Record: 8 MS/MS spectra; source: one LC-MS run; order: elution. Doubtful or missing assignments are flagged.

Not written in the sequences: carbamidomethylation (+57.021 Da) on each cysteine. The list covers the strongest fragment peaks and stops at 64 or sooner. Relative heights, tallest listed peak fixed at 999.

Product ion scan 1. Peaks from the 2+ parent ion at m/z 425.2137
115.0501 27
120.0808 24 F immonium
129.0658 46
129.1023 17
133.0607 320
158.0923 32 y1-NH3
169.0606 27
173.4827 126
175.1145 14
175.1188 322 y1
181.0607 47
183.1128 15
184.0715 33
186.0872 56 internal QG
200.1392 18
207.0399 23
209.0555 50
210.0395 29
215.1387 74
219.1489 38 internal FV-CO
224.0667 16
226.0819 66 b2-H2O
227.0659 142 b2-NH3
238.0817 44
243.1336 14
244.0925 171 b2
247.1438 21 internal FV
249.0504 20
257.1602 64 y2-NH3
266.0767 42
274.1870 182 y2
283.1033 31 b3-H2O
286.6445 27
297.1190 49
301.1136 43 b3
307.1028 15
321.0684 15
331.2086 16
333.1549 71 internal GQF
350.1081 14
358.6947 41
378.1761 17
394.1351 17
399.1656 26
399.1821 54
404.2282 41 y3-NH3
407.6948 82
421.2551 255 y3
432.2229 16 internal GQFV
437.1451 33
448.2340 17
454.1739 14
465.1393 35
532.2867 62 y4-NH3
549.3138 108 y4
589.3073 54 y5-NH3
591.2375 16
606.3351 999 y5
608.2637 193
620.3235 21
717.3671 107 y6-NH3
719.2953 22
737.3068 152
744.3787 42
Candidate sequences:
#1 DQGQFVR, probability 0.99
Elemental formula: C36H56N12O12
Intensity explained: 60%
Residues whose order the peaks leave open: D1-Q2

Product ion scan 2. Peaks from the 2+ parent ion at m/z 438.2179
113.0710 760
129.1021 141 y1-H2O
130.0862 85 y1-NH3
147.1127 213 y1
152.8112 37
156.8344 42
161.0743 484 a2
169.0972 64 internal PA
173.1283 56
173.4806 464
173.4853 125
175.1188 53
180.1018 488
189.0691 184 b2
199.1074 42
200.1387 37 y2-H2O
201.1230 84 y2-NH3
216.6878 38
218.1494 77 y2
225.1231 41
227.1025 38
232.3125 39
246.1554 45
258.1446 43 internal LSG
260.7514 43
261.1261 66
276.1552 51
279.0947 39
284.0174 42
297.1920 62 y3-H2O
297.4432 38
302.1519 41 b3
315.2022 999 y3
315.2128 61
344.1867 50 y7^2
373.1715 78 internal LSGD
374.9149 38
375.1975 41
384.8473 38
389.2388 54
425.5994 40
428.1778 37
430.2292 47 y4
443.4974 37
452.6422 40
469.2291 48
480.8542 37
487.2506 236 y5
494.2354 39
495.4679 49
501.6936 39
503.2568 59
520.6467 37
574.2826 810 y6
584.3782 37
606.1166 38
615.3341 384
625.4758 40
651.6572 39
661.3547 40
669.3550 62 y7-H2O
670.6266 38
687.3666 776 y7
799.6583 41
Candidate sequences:
#1 GMLSGDPAK, probability 0.99
Elemental formula: C36H62N10O13S
Intensity explained: 54%
Residues whose order the peaks leave open: G1-M2

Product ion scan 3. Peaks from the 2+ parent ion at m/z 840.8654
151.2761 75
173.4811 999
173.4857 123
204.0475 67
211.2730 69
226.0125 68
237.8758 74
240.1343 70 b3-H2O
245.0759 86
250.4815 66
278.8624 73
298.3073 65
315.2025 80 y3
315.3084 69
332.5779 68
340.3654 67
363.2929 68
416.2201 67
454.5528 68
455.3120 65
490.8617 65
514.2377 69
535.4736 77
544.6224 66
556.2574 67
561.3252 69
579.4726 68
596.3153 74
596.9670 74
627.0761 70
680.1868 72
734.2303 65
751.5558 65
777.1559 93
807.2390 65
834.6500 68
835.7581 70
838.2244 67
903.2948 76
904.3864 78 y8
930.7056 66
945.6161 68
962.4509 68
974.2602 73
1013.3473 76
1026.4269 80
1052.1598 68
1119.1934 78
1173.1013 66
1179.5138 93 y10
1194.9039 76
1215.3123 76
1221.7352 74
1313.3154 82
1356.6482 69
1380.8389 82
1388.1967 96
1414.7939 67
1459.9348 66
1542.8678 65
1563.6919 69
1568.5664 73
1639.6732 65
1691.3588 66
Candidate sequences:
#1 ASVDEFQEEDDTPAK, probability 0.60

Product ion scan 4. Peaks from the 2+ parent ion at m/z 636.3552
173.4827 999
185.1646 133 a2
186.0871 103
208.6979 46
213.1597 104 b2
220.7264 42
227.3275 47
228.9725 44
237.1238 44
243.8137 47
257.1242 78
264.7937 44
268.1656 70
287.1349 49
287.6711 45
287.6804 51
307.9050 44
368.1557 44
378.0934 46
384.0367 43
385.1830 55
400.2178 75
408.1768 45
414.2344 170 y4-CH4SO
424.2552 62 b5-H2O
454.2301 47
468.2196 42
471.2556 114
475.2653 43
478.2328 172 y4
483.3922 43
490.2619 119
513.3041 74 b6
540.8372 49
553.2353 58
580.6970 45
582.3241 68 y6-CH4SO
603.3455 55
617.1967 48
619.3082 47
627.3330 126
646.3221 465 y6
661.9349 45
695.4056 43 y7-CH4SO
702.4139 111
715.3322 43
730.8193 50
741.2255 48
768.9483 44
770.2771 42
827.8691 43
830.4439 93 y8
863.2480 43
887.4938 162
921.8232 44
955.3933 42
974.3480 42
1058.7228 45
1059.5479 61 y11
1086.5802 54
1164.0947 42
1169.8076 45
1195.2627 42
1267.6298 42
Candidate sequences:
#1 VLASAAIPAPM(+15.99)SK, probability 0.90
Elemental formula: C56H98N14O17S
Intensity explained: 27%
Residues whose order the peaks leave open: V1-L2, A3-A5, P8-A9, P10-K13
Probable co-eluting peptide: QGAQGQVLSLDR/2 at m/z 636.34, with b2 186.0871, b3 257.1242, b4 385.1830, y4 490.2619, y5 603.3455, y6 702.4139, y8 887.4938

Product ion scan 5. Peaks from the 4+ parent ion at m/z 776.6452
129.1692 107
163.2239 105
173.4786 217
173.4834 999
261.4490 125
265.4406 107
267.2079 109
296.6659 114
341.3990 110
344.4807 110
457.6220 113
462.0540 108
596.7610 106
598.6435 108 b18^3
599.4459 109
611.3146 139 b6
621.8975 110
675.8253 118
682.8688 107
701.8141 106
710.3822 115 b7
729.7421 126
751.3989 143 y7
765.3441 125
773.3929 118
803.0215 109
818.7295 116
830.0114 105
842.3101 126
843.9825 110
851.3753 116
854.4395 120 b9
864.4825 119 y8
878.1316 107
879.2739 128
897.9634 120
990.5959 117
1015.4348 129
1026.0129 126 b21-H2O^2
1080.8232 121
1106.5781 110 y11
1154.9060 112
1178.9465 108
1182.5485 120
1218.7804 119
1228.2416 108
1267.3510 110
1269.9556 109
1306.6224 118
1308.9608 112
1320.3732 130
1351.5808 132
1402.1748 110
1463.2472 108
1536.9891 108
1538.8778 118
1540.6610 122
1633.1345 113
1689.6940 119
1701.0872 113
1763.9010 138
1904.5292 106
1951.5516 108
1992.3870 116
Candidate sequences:
#1 VSHSSLVGSKPTVCASPVGM(+15.99)AGNLYVEGGVK, probability 0.60

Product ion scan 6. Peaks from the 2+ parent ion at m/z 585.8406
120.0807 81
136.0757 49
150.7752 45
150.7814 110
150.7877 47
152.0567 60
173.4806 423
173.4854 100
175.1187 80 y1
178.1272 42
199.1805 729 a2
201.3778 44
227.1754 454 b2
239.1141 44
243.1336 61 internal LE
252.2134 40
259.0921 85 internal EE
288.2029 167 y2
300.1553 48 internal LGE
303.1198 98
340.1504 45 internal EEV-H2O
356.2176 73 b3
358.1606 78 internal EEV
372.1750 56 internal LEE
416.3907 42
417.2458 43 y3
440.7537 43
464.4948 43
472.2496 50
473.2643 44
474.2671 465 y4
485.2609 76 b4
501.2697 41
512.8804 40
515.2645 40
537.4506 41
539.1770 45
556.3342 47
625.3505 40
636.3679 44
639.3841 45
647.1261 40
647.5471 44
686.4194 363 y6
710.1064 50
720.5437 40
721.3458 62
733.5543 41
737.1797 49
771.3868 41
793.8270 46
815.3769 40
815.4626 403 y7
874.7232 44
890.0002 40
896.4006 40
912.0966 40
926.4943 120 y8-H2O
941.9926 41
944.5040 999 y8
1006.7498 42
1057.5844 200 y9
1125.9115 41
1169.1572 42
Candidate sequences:
#1 LLEEVLGELR, probability 0.99
Elemental formula: C52H91N13O17
Intensity explained: 64%
Residues whose order the peaks leave open: V5-L6

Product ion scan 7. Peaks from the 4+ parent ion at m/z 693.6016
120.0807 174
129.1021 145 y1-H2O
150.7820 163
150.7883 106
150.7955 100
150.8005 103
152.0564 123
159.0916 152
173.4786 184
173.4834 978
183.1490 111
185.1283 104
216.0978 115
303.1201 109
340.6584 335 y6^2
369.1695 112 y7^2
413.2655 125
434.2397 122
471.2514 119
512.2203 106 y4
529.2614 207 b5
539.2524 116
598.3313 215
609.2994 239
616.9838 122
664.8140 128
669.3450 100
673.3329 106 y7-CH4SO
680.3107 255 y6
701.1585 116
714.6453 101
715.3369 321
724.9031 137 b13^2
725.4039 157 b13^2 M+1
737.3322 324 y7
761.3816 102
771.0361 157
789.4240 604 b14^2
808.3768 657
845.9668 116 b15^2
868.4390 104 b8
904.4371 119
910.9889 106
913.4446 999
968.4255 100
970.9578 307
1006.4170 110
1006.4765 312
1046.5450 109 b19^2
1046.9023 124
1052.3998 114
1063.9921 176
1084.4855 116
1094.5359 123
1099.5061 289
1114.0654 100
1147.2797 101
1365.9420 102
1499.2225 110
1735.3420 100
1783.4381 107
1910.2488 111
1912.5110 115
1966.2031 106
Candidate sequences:
#1 GLKDDPELKPILEELESQGPAAM(+15.99)M(+15.99)K, probability 0.90
Elemental formula: C119H199N29O42S2
Intensity explained: 23%
Residues whose order the peaks leave open: G1-D5, P6-L8, K9-E13, E16-Q18, P20-A21, A22-K25

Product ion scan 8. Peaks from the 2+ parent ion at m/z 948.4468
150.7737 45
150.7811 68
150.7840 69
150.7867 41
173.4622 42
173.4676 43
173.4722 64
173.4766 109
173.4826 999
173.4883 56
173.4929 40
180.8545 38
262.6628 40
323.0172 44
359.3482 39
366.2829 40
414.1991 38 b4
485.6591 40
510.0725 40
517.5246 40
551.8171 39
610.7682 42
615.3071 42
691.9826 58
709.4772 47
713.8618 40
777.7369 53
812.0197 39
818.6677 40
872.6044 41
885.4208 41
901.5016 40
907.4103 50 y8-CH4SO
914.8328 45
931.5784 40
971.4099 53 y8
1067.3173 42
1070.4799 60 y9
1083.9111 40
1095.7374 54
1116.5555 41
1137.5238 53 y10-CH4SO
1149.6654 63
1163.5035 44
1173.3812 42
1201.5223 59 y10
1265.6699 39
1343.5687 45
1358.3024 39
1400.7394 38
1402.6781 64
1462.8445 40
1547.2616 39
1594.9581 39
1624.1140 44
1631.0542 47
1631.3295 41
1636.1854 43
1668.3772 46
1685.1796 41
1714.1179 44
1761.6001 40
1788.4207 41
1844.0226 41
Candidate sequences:
#1 DLANPLAMVLSAAM(+15.99)M(+15.99)CR, probability 0.90
Elemental formula: C77H134N22O25S4
Intensity explained: 8%
Residues whose order the peaks leave open: D1-N4, P5-A7, L10-R17

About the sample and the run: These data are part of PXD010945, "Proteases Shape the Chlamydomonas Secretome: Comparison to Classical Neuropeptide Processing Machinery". Derived from Chlamydomonas reinhardtii. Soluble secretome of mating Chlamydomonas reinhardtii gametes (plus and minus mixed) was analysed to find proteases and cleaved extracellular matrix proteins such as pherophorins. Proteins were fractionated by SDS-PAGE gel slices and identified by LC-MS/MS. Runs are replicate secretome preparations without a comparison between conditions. Soluble mating secretome separated by SDS-PAGE, gel slices in-gel digested with trypsin; nanoUPLC C18 reversed-phase, 3-35% acetonitrile gradient, Orbitrap Fusion DDA; Mascot search. Sample conditions: material: soluble secretome of mating gametes; extract: SDS-PAGE gel slice, tryptic digest. Cleavage enzyme: trypsin. Instrument: Orbitrap Fusion (fragmentation by HCD).